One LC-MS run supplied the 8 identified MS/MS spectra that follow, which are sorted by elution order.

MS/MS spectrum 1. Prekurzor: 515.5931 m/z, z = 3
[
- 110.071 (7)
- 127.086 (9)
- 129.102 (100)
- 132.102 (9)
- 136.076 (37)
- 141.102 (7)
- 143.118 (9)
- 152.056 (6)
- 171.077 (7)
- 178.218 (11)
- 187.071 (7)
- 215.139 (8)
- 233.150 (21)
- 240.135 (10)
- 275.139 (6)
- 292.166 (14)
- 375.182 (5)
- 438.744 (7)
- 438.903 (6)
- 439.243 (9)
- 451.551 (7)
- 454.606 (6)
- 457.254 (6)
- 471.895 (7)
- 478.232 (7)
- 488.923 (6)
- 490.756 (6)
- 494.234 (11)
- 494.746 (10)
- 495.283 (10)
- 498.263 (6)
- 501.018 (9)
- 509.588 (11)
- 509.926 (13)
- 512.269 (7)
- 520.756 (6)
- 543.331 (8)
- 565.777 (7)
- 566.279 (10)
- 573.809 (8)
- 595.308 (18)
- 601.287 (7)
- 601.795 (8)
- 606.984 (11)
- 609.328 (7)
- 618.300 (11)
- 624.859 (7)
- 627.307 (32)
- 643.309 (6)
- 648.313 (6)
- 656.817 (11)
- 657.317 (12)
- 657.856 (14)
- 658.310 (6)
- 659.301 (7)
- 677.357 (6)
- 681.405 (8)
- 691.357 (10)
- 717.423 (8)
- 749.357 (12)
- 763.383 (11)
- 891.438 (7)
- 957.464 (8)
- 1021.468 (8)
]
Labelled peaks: [(136.08, "Imm-Y"), (627.31, "y12^2"), (233.15, "y2"), (595.31, "y12-CH4SO^2"), (292.17, "b2"), (509.93, "p-H2O^3 13C"), (657.32, "b12^2 13C"), (618.30, "y12-H2O^2"), (656.82, "b12^2"), (509.59, "p-H2O^3"), (763.38, "y7"), (691.36, "y13^2"), (132.10, "y1"), (215.14, "y2-H2O"), (891.44, "y9"), (275.14, "b2-NH3")]
Best candidate: YKSM[Oxidation]KGAGTDEKTL [fairly high, 90%]
Theoretical neutral mass: 1543.7552 Da; Error: +1.5 ppm; Bond coverage: 6 of 13; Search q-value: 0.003; Neutral mass: 1543.757 Da

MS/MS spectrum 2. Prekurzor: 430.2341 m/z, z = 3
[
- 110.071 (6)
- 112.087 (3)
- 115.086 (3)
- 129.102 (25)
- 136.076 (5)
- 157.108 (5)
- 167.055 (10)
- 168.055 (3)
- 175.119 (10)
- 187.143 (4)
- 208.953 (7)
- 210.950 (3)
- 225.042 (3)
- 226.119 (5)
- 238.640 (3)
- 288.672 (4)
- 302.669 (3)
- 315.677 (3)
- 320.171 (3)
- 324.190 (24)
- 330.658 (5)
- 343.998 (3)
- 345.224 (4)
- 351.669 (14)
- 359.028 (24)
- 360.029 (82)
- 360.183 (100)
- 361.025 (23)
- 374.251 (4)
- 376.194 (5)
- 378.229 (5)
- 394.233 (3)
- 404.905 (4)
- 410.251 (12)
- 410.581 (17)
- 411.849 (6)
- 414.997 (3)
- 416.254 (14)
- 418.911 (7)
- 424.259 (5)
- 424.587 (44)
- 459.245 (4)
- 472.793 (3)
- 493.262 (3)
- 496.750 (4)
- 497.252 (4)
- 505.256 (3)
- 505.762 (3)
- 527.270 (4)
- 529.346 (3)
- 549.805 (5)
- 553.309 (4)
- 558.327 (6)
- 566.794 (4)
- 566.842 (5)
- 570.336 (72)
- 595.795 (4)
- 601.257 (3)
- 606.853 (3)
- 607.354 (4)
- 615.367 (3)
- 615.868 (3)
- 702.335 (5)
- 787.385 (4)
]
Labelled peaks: [(360.18, "b5^2"), (570.34, "y5"), (351.67, "b5-NH3^2"), (175.12, "y1"), (136.08, "Imm-Y"), (157.11, "y1-H2O"), (702.34, "b5-NH3"), (553.31, "y5-NH3"), (345.22, "y3"), (566.79, "y9^2"), (459.25, "b3-NH3"), (238.64, "b3^2"), (112.09, "Imm-R-NH3"), (320.17, "b2"), (302.67, "b4^2")]
Best candidate: RYRQDPQLGR [high, 99%]
Theoretical neutral mass: 1287.6796 Da; Error: +0.7 ppm; Bond coverage: 7 of 9; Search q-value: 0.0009; Neutral mass: 1287.680 Da

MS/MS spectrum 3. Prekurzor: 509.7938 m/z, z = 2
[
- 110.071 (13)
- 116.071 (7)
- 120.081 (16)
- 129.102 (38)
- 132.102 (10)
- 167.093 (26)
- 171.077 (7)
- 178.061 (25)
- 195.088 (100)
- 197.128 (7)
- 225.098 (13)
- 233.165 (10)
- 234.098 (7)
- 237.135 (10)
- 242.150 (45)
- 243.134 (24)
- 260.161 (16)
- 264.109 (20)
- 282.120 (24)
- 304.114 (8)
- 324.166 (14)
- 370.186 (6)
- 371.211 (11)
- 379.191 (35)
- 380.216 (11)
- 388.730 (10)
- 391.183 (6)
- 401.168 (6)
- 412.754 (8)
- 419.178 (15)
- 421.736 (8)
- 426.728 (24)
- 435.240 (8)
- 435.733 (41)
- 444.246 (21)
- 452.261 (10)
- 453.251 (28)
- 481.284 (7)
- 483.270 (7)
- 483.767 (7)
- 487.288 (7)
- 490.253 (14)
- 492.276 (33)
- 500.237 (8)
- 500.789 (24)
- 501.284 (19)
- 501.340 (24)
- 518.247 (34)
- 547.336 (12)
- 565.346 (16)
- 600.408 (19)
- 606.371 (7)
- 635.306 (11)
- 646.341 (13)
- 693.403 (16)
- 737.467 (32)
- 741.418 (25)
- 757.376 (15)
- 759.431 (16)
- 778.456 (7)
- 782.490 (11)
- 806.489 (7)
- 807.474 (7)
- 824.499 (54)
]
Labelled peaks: [(195.09, "b2"), (824.50, "y7"), (242.15, "y2-H2O"), (435.73, "b8-NH3^2"), (518.25, "b5"), (737.47, "y6"), (167.09, "a2"), (741.42, "b7-H2O"), (282.12, "b3"), (501.34, "y4"), (243.13, "y2-NH3"), (500.79, "p-H2O^2"), (444.25, "b8^2"), (264.11, "b3-H2O"), (501.28, "p-NH3^2"), (600.41, "y5"), (759.43, "b7"), (260.16, "y2"), (419.18, "b4"), (490.25, "a5"), (324.17, "internal SHV"), (110.07, "Imm-H"), (646.34, "b6"), (225.10, "internal HS"), (380.22, "b7^2"), (371.21, "b7-H2O^2"), (237.14, "internal HV"), (452.26, "internal SHVK"), (132.10, "y1"), (435.24, "b8-H2O^2"), (500.24, "b5-H2O"), (412.75, "y7^2"), (806.49, "y7-H2O"), (807.47, "y7-NH3"), (481.28, "y8^2"), (391.18, "a4"), (401.17, "b4-H2O")]
Best candidate: GHSHVKLQL [high, 99%]
Theoretical neutral mass: 1017.5720 Da; Error: +1.1 ppm; Bond coverage: 8 of 8; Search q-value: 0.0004; Neutral mass: 1017.573 Da

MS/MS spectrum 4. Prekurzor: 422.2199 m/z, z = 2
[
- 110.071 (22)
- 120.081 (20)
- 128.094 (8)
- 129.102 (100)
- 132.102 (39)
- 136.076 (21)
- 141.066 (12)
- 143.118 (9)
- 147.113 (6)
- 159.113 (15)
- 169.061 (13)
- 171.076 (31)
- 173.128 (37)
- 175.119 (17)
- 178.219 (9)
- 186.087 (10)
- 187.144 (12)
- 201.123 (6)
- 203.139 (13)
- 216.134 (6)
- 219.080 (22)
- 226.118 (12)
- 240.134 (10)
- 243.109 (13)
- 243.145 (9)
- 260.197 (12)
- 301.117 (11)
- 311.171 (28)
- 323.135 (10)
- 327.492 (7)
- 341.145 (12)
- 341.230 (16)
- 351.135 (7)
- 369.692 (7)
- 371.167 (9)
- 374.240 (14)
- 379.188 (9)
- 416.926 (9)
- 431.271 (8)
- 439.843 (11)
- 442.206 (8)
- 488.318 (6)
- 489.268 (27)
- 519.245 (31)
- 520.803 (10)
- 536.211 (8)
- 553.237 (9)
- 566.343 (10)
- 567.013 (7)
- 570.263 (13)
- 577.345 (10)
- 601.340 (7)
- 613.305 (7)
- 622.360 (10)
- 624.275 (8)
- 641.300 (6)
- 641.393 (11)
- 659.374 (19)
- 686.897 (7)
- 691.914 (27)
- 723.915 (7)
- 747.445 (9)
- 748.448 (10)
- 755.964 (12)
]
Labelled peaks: [(132.10, "y1"), (203.14, "y2"), (570.26, "b6"), (243.11, "b2"), (553.24, "b6-NH3"), (371.17, "b3"), (624.28, "b7-NH3"), (442.21, "b4"), (613.31, "a7"), (641.30, "b7")]
Best candidate: NQQAGAAAL [fairly high, 90%]
Theoretical neutral mass: 842.4246 Da; Error: +0.7 ppm; Bond coverage: 6 of 8; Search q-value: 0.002; Neutral mass: 842.425 Da

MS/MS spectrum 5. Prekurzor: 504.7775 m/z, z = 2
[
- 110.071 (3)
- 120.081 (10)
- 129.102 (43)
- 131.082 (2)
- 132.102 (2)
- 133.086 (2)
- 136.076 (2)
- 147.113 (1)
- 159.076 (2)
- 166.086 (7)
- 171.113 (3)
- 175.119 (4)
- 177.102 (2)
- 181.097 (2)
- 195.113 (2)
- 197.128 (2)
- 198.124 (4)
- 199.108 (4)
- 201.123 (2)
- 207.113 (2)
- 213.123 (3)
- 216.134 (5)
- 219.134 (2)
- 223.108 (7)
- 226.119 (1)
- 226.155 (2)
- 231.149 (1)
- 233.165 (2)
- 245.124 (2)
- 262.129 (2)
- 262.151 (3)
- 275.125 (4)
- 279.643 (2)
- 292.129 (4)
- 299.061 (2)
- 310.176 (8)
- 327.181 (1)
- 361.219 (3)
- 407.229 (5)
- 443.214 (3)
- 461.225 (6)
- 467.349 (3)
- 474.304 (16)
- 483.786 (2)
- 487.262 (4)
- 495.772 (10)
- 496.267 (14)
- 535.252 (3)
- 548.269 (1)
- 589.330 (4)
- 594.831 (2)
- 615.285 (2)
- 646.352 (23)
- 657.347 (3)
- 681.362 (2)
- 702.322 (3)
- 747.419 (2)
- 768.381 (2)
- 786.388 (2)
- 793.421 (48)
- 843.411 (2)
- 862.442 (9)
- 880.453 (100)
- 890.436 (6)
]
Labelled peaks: [(880.45, "y8"), (793.42, "y7"), (646.35, "y6"), (474.30, "y4"), (496.27, "p-NH3^2"), (120.08, "Imm-F"), (495.77, "p-H2O^2"), (862.44, "y8-H2O"), (216.13, "b2"), (198.12, "b2-H2O"), (175.12, "y1"), (292.13, "internal SFG"), (589.33, "y5"), (199.11, "b2-NH3"), (361.22, "y3"), (535.25, "b5"), (262.15, "y2"), (245.12, "y2-NH3")]
Best candidate: KSFGDLVSR [high, 99%]
Theoretical neutral mass: 1007.5400 Da; Error: +0.4 ppm; Bond coverage: 8 of 8; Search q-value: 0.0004; Neutral mass: 1007.540 Da
Likely also present: HHSVPVEGF (2+, m/z 504.75): y1 166.09, y2 223.11, b2 275.13, b4 461.23, y5 548.27, b6 657.35, b7 786.39, b8 843.41

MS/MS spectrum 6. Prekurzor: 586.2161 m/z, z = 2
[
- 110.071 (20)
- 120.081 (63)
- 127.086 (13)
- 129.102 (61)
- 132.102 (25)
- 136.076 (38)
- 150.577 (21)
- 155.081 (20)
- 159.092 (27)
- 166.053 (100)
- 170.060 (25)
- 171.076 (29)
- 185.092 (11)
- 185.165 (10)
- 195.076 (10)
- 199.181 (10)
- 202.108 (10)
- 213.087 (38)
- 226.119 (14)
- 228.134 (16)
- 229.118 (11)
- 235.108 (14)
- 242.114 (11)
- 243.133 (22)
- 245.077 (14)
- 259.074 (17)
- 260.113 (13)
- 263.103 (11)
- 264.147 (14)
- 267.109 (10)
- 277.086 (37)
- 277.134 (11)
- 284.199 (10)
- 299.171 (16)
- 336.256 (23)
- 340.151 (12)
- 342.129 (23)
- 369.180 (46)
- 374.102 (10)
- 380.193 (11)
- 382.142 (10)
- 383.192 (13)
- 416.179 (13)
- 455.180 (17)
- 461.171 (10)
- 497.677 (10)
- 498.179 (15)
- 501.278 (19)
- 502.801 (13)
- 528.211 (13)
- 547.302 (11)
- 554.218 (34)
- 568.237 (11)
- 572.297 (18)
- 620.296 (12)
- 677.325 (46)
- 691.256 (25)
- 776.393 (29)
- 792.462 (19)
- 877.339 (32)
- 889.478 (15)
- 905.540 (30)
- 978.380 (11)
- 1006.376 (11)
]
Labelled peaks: [(166.05, "y1"), (120.08, "Imm-F"), (277.09, "y2-H2O"), (554.22, "p-CH4SO^2"), (877.34, "b7"), (159.09, "Imm-W"), (691.26, "internal PDESFD"), (342.13, "internal PDE"), (528.21, "b4"), (1006.38, "b8"), (978.38, "a8")]
Best candidate: WPDESFDEM[Oxidation] [fairly high, 90%]
Theoretical neutral mass: 1170.4176 Da; Error: +0.1 ppm; Bond coverage: 3 of 8; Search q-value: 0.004; Neutral mass: 1170.418 Da

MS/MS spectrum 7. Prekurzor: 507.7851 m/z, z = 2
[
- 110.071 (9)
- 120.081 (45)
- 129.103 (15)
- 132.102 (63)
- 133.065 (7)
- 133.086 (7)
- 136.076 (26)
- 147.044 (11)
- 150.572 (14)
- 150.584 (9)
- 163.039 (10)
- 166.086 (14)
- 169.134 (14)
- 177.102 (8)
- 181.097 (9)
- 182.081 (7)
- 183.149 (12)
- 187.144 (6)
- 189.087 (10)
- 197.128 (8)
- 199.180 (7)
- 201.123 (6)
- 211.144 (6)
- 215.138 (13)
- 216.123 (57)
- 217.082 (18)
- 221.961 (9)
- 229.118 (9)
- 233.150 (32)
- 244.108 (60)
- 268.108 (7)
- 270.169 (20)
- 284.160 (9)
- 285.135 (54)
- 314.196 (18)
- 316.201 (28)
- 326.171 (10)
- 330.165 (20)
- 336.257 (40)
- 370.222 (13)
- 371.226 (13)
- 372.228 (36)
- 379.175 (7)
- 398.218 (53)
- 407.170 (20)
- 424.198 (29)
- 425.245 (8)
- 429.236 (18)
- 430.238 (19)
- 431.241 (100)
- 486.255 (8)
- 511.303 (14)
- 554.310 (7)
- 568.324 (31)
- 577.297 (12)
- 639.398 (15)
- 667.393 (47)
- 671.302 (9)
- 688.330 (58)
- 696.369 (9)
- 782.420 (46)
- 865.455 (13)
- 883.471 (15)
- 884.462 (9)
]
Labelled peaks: [(132.10, "y1"), (285.14, "b2"), (398.22, "b3"), (667.39, "b6"), (782.42, "b7"), (120.08, "Imm-F"), (233.15, "y2"), (568.32, "b5"), (330.17, "y3-H2O"), (429.24, "y4-H2O"), (883.47, "b8"), (639.40, "a6"), (511.30, "b4"), (215.14, "y2-H2O"), (370.22, "a3"), (865.46, "b8-H2O"), (110.07, "Imm-H"), (425.25, "y8-H2O^2"), (486.26, "y5-H2O")]
Best candidate: FHLLGVDTL [high, 99%]
Theoretical neutral mass: 1013.5546 Da; Error: +1.0 ppm; Bond coverage: 7 of 8; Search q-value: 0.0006; Neutral mass: 1013.556 Da

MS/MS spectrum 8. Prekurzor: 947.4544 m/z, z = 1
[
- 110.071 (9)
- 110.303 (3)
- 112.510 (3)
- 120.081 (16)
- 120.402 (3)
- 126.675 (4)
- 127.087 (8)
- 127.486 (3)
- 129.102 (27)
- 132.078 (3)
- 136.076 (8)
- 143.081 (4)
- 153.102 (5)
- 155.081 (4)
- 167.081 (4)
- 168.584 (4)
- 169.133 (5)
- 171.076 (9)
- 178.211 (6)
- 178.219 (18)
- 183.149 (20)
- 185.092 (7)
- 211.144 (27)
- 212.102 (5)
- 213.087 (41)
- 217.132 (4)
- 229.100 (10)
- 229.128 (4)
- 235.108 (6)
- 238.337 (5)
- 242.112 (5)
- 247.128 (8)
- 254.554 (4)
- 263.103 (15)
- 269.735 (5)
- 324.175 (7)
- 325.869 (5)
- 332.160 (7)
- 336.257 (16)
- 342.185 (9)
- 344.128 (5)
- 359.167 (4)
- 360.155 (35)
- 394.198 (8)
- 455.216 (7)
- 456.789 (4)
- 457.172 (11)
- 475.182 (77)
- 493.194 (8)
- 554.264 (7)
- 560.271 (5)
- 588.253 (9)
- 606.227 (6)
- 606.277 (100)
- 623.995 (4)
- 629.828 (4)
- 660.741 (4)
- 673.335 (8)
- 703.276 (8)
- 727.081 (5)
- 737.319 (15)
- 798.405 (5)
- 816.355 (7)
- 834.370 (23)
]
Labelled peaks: [(606.28, "y5"), (475.18, "internal PDFD"), (360.16, "internal PDF"), (211.14, "b2"), (834.37, "y7"), (183.15, "a2"), (120.08, "Imm-F"), (737.32, "y6"), (588.25, "internal PMPDF"), (342.19, "b3"), (394.20, "y3"), (703.28, "internal PMPDFD"), (247.13, "y2"), (816.36, "b7"), (554.26, "b5"), (344.13, "internal MPD")]
Best candidate: IPMPDFDL [high, 99%]
Theoretical neutral mass: 946.4470 Da; Error: +0.1 ppm; Bond coverage: 6 of 7; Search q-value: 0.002; Neutral mass: 946.447 Da

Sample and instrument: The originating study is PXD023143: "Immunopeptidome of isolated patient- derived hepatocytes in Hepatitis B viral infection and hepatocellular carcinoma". Organism: Homo sapiens. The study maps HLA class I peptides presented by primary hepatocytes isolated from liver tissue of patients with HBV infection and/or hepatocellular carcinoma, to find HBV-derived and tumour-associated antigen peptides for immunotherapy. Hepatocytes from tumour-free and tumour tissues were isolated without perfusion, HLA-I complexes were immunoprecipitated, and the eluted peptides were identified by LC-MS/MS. The experiment did not involve protease digestion of the sample. Data were collected with HCD fragmentation on Orbitrap Fusion Lumos.